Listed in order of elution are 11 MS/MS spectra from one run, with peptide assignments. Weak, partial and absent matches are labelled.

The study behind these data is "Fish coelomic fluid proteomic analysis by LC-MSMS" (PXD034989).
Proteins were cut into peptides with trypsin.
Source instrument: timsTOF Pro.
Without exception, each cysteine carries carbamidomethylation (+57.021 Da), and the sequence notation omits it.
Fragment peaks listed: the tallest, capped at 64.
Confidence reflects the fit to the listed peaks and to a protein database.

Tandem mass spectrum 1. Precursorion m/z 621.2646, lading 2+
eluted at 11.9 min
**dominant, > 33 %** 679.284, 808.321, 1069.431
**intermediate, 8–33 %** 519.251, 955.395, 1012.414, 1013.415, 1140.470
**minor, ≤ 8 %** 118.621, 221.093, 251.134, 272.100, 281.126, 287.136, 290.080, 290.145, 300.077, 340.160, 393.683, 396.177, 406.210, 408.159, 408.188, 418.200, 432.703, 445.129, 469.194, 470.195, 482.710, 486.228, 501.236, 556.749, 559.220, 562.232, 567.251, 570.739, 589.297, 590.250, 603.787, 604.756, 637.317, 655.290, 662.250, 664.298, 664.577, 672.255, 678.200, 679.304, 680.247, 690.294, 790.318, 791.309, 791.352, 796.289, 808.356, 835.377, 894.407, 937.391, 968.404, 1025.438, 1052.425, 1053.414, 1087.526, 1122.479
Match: TAGGFECTQDR
Probability: 99%
Explained peaks: {"b4": 287.136, "internal-EC": 290.080, "y2": 290.145, "y3": 418.200, "y7-H2O 2+": 469.194, "y4-H2O": 501.236, "y4": 519.251, "y10-NH3 2+": 562.232, "y10 2+": 570.739, "y5-NH3": 662.250, "y5": 679.284, "y6-H2O": 790.318, "y6-NH3": 791.309, "y6": 808.321, "y7-H2O": 937.391, "y7": 955.395, "y8": 1012.414, "y8 isotope": 1013.415, "y9-NH3": 1052.425, "y9": 1069.431, "y10-H2O": 1122.479, "y10": 1140.470}

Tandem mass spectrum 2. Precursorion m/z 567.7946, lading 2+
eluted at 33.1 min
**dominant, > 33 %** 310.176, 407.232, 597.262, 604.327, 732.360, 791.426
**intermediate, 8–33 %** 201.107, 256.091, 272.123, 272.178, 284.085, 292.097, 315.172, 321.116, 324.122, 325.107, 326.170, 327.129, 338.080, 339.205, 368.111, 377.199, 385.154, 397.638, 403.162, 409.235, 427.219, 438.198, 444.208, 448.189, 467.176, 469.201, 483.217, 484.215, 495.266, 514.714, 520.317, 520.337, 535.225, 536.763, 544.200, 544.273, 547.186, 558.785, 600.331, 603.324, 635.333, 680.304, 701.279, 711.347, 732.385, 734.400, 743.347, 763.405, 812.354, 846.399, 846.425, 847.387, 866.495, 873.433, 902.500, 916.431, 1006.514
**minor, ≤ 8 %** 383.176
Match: QSQGVDIPYK
Probability: 99%
Explained peaks: {"internal-GVD": 272.123, "y2": 310.176, "internal-DIP": 326.170, "b3-NH3": 327.129, "y3": 407.232, "b5-NH3": 483.217, "y4": 520.317, "precursor-H2O 2+": 558.785, "b6-H2O": 597.262, "y5": 635.333, "y6": 734.400, "y7": 791.426, "y9": 1006.514}

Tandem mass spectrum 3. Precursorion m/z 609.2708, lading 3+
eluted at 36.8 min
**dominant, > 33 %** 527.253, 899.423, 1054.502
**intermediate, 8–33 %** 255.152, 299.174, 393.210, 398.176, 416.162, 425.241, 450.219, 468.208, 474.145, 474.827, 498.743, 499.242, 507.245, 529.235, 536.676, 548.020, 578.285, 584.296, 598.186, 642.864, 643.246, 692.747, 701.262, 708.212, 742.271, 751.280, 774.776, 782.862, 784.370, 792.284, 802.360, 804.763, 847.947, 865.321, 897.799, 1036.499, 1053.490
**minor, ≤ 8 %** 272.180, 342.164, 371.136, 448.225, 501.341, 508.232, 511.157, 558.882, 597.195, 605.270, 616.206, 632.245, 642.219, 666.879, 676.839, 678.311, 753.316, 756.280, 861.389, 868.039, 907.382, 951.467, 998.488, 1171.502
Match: DENDWIGPPSHADGSTK
Probability: 90%
Explained peaks: {"y9 2+": 450.219, "b4": 474.145, "y10 2+": 498.743, "y5": 507.245, "y11 2+": 527.253, "y6": 578.285, "internal-PPSHAD": 605.270, "b5-H2O": 642.219, "y13 2+": 676.839, "b6-NH3": 756.280, "y15-NH3 2+": 782.862, "y8-H2O": 784.370, "y8": 802.360, "y9": 899.423, "y11": 1053.490}

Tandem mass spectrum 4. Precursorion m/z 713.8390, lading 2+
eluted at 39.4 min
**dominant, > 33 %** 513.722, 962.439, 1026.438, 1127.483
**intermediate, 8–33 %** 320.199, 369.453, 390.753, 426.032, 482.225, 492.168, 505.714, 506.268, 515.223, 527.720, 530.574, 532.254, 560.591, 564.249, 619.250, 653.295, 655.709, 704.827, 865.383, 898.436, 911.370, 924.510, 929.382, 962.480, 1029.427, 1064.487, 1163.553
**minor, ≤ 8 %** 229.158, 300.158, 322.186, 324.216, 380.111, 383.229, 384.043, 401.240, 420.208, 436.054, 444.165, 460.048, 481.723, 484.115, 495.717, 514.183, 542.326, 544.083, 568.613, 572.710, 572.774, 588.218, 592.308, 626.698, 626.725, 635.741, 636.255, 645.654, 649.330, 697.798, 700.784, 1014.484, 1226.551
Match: VTVTPEM[Oxidation]M[Oxidation]PSFR
Probability: 99%
Explained peaks: {"y2": 322.186, "b4-H2O": 383.229, "b4": 401.240, "y8-CH4SO 2+": 481.723, "y4": 506.268, "y8 2+": 513.722, "y9 2+": 564.249, "y5": 653.295, "precursor-H2O 2+": 704.827, "y7-CH4SO": 865.383, "y7-H2O": 911.370, "y7": 929.382, "y8-CH4SO": 962.439, "y8": 1026.438, "y9": 1127.483, "y10": 1226.551}

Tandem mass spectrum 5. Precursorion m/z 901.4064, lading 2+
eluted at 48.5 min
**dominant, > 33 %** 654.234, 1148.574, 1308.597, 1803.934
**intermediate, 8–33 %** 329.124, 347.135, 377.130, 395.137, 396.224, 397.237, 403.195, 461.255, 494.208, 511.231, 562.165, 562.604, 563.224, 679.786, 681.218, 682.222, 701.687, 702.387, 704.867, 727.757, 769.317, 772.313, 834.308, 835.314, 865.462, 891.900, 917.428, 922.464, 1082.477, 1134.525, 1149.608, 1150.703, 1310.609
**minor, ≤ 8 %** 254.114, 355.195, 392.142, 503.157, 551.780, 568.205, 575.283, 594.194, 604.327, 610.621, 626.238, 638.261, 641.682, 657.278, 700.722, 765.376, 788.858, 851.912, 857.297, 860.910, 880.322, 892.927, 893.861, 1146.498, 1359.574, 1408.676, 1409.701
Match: FSCVCPEGYQLQGTR
Probability: 99%
Explained peaks: {"internal-SCV": 347.135, "b3-H2O": 377.130, "b3": 395.137, "y4": 461.255, "b4": 494.208, "a5": 626.238, "b5": 654.234, "y6": 702.387, "y7": 865.462, "b7": 880.322, "y8": 922.464, "y10": 1148.574, "y11": 1308.597}

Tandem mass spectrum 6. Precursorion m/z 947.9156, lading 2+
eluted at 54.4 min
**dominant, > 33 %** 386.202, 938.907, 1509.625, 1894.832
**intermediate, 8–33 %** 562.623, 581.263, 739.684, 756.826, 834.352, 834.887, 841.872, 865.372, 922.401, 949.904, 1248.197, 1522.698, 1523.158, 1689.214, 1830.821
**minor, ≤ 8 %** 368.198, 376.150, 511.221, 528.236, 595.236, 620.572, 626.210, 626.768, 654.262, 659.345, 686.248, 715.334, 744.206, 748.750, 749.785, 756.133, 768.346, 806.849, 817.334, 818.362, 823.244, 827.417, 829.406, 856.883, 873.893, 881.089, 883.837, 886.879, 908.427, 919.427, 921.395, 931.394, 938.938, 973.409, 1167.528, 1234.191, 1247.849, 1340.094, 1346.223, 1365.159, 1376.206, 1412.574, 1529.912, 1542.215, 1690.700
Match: NLGTPYDYGSVM[Oxidation]QYDR
Probability: 90%
Explained peaks: {"internal-PYD": 376.150, "b4": 386.202, "y4": 581.263, "y14 2+": 834.352, "precursor-H2O 2+": 938.907, "b11": 1167.528, "y11": 1412.574, "y12": 1509.625, "precursor": 1894.832}

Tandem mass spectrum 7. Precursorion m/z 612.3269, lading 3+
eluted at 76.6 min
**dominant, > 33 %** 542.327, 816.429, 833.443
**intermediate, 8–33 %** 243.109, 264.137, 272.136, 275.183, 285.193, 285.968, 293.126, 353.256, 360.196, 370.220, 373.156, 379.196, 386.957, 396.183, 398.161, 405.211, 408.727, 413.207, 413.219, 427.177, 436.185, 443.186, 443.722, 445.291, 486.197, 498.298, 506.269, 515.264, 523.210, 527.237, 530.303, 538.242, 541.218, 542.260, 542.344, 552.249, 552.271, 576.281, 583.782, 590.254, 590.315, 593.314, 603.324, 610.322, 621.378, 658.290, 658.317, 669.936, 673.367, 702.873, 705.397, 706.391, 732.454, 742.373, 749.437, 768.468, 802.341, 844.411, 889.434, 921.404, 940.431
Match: VNGAALTDFIQYPAVQK
Probability: 90%
Explained peaks: {"internal-NGA": 243.109, "b5-NH3": 396.183, "internal-IQY": 405.211, "b5": 413.219, "y5": 542.327, "b7-NH3": 610.322, "y12-H2O 2+": 702.873, "y6": 705.397, "b8": 742.373, "y7-NH3": 816.429, "y7": 833.443, "b9": 889.434}

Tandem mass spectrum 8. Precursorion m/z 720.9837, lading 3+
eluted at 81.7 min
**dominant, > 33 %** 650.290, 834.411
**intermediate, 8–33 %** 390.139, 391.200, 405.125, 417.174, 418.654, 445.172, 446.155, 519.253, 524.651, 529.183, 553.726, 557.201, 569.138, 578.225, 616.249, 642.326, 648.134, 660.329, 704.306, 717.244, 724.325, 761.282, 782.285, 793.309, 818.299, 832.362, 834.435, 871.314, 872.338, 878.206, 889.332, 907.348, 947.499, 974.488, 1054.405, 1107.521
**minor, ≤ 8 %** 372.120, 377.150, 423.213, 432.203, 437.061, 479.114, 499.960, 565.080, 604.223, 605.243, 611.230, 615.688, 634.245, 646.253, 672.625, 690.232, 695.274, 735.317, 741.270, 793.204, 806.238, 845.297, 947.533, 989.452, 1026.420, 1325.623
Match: GADSDASMTAFCLIAMQESR
Probability: 99%
Explained peaks: {"y3": 391.200, "b5": 446.155, "y4": 519.253, "b7": 604.223, "y5": 650.290, "y6-NH3": 704.306, "b8-H2O": 717.244, "b9-H2O": 818.299, "y7": 834.411, "b10-H2O": 889.332, "b10": 907.348, "y8": 947.499, "a11": 1026.420, "b11": 1054.405, "y9": 1107.521, "y11": 1325.623}

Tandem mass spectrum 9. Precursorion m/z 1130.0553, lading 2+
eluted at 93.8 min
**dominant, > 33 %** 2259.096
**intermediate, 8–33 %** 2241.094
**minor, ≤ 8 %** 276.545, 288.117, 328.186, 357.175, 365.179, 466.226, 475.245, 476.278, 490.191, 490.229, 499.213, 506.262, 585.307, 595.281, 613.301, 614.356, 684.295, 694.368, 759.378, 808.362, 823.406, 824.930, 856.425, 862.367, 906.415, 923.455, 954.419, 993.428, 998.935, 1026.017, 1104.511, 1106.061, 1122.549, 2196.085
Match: TPDANIFM[Oxidation]SPISISTAFAMTK
Probability: 70%
Alternative assignments: PSEANIFM[Oxidation]SPISISTAFAMTK (confidence 15%)
Different peptides fit this precursor.
Explained peaks under the best match: {"b5": 499.213, "y11 2+": 585.307, "b6-NH3": 595.281, "b7": 759.378, "y8": 856.425, "b8": 906.415, "b9": 993.428, "precursor": 2259.096}

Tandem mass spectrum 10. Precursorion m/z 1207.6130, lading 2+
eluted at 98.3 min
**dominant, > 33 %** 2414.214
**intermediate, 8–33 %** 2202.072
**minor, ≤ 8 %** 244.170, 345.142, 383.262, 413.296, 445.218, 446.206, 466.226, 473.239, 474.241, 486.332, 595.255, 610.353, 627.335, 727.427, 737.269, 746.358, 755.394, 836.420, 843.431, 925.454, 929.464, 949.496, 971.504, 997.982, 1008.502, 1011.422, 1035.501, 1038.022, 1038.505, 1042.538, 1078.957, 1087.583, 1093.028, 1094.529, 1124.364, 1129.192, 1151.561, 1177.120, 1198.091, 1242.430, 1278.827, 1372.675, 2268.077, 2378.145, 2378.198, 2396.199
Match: LVEGLDQSTVM[Oxidation]YLISYIYYK
Probability: 90%
Explained peaks: {"y3": 473.239, "b6": 627.335, "b7": 755.394, "y6": 836.420, "b9-H2O": 925.454, "y7": 949.496, "y16 2+": 1008.502, "b10": 1042.538, "y18-NH3 2+": 1093.028, "y10": 1372.675, "y18": 2202.072, "b19": 2268.077, "precursor": 2414.214}

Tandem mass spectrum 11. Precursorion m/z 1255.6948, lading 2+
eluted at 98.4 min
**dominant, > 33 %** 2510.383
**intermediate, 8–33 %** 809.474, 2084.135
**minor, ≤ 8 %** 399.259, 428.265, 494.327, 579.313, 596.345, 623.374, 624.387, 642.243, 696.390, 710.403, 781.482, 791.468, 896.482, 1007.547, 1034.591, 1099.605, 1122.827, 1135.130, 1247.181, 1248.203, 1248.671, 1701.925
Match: IEALPVSVPENIAAVYVETVAVAR
Probability: 90%
Explained peaks: {"b6": 623.374, "b7": 710.403, "a8": 781.482, "b8-H2O": 791.468, "b8": 809.474, "y9": 1007.547, "precursor-NH3 2+": 1247.181, "y16": 1701.925, "y20": 2084.135, "precursor": 2510.383}